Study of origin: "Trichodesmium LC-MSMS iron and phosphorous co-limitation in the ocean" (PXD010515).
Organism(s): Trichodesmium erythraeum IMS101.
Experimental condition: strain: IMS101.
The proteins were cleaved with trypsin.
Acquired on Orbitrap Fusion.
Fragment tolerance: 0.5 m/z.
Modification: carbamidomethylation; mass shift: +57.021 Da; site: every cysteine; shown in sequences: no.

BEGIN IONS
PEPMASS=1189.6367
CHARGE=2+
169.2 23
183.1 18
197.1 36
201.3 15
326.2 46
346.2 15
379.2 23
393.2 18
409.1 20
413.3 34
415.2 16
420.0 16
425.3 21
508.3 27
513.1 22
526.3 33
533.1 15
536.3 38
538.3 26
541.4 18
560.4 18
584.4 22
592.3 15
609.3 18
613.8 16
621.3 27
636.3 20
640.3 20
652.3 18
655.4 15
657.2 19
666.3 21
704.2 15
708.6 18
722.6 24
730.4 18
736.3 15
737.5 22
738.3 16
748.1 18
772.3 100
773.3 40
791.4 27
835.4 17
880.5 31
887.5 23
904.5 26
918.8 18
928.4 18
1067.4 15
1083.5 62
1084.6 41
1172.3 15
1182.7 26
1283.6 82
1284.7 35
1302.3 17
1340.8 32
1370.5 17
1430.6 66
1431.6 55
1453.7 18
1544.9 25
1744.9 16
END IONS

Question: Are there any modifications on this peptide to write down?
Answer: No reportable modification.

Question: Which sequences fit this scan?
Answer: VPLPVESLIFTVPVDSFEAYR - almost certain

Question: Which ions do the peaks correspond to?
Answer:
772.3  y6
1283.6  y11
1430.6  y12
1083.5  y9
1431.6  y12 M+1
1084.6  y9 M+1
773.3  y6 M+1
197.1  b2
1284.7  y11 M+1
538.3  y4
1182.7  y10
722.6  b7
169.2  a2
887.5  y7
379.2  a4
409.1  y3
835.4  b8